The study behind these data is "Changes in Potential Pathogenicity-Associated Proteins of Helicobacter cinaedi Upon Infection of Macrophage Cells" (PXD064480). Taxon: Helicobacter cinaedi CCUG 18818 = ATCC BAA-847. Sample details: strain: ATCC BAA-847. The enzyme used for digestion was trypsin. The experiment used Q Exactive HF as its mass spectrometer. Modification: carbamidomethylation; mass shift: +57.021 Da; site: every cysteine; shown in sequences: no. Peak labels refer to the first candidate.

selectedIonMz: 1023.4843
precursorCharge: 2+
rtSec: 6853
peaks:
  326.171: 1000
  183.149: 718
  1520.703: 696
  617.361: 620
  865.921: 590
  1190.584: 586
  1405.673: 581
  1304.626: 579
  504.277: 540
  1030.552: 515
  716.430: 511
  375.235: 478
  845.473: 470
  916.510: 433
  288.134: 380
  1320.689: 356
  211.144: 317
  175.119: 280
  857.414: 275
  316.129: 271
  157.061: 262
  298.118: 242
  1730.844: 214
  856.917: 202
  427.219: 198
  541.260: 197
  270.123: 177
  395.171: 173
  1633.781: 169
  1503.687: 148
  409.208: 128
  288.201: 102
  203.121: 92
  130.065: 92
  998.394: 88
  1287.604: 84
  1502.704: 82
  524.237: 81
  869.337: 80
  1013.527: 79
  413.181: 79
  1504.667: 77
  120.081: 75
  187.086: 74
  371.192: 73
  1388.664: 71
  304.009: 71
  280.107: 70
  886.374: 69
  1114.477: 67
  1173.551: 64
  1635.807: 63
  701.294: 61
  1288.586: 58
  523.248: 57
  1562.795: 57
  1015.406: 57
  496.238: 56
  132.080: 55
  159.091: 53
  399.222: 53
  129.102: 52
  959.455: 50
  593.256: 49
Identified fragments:
159.091,imm W
175.119,y1
183.149,PL-28 internal
211.144,PL internal
288.134,a2
288.201,y2
298.118,b2-18
316.129,b2
326.171,PLD internal
375.235,y3
395.171,b3-18
413.181,b3
427.219,PLDT internal
504.277,y4
541.260,PLDTN internal
617.361,y5
701.294,PLDTNC internal
716.430,y6
845.473,y7
856.917,y15-18^2+
857.414,y15-17^2+
865.921,y15^2+
916.510,y8
998.394,b8-18
1013.527,y9-17
1030.552,y9
1173.551,y10-17
1190.584,y10
1287.604,y11-17
1304.626,y11
1405.673,y12
1503.687,y13-17
1520.703,y13
1633.781,y14
1730.844,y15
Proposed peptide: EWPLDTNCNAEVIESLR (prob. 99%)
Molecular formula: C87H136N24O31S | Monoisotopic mass: 2044.9524 Da | Bond coverage: 15 of 16 | Stretches of unproven order: E1-W2